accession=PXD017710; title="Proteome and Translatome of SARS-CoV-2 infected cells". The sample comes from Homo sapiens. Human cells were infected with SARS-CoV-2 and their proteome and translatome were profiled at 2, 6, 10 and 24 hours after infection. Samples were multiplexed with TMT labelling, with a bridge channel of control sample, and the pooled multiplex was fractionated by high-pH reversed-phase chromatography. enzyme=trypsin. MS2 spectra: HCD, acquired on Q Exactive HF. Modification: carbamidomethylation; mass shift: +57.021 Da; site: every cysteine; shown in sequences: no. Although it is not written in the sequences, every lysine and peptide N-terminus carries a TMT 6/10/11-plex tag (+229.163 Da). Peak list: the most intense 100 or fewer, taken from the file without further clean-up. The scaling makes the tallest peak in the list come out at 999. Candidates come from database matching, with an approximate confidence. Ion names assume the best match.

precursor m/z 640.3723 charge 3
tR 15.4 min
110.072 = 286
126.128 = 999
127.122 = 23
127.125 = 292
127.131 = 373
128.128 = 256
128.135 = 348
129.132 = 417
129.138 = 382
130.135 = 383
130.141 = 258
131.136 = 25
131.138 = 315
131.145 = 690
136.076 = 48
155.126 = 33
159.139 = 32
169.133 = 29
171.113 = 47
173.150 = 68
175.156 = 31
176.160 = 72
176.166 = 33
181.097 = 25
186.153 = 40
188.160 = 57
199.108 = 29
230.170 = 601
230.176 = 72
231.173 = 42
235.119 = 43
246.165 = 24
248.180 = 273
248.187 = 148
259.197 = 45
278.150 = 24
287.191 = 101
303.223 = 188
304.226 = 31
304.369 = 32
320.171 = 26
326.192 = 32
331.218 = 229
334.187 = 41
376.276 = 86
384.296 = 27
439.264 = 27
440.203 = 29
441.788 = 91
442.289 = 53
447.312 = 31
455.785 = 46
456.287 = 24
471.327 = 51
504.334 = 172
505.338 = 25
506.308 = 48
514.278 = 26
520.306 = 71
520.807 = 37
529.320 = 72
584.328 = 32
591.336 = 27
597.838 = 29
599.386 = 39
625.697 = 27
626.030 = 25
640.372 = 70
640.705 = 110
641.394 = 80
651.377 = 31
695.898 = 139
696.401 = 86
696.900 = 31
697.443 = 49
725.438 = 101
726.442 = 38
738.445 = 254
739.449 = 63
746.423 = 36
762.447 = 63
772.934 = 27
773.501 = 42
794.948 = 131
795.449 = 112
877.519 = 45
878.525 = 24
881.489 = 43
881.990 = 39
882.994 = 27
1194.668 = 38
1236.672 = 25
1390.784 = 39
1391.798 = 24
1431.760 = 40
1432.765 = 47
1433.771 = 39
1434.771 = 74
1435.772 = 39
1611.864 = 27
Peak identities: {"376.28": "y1", "447.31": "y2", "504.33": "y3", "738.45": "y5", "1194.67": "y8", "597.84": "y8++", "1390.78": "y10", "695.90": "y10++", "746.42": "y11++", "794.95": "y12++", "331.22": "b1", "529.32": "b3", "725.44": "b5", "591.34": "b8++", "877.52": "y6-NH3", "439.26": "y6-NH3++", "303.22": "a1", "697.44": "a5", "640.37": "prec+++", "334.19": "int(PVH)", "110.07": "H immonium", "136.08": "Y immonium", "230.17": "intact tag", "126.13": "reporter ion", "127.12": "reporter ion", "127.13": "reporter ion", "127.13": "reporter ion", "128.13": "reporter ion", "128.14": "reporter ion", "129.13": "reporter ion", "129.14": "reporter ion", "130.14": "reporter ion", "130.14": "reporter ion", "131.14": "reporter ion", "131.14": "reporter ion", "131.15": "reporter ion", "231.17": "intact tag 13C", "304.23": "a1 13C", "505.34": "y3 13C", "640.71": "prec+++ 13C", "696.40": "y10++ 13C", "696.90": "y10++ 13C2", "726.44": "b5 13C", "739.45": "y5 13C", "795.45": "y12++ 13C", "878.53": "y6-NH3 13C", "1391.80": "y10 13C"}
Peptide: TPTPVHYRPHGAK
Estimated probability: 99%
Modified residues: only the fixed ones
Error: +0.4 ppm
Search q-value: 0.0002
Protein's organism: Homo sapiens
Measured neutral mass: 1918.095 Da